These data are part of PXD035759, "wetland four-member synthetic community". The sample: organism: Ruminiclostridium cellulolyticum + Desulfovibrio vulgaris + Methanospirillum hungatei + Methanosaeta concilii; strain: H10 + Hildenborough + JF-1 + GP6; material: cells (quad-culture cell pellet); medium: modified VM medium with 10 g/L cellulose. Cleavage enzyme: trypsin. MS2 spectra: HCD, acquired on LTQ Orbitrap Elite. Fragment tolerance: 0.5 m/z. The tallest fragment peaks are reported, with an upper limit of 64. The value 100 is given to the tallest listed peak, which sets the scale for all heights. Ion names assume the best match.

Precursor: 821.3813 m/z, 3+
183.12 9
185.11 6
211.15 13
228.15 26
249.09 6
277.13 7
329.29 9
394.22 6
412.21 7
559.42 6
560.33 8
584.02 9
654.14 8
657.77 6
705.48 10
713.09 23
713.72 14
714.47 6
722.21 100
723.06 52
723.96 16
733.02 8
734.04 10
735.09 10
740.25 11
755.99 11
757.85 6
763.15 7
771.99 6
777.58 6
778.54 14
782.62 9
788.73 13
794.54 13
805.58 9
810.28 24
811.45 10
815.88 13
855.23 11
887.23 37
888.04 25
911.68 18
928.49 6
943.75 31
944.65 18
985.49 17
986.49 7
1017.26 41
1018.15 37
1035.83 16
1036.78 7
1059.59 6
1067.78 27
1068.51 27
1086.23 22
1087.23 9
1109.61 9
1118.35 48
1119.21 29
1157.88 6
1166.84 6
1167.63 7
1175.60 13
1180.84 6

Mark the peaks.
y8 at 928.49; y12++ at 705.48; y13++ at 755.99; y14++ at 805.58; y15++ at 887.23; y16++ at 943.75; y17++ at 1017.26; y18++ at 1067.78; y19++ at 1118.35; b2 at 228.15; b3 at 329.29; b2-NH3 at 211.15; b4-H2O at 412.21; b5-H2O at 559.42; b5-NH3 at 560.33

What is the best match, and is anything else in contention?
- LNTTFIYVTHDQTEAM[Oxidation]TM[Oxidation]GTR | 99%

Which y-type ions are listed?
y8, y12, y13, y14, y15, y16, y17, y18 and y19.

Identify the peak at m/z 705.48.
m/z 705.48 is due to y12++, that is, the last 12 residues (HDQTEAMTMGTR), charge 2+.

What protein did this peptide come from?
ABC transporter related (Ccel_2909, B8I8A3, Ruminiclostridium cellulolyticum), residues 184 to 204.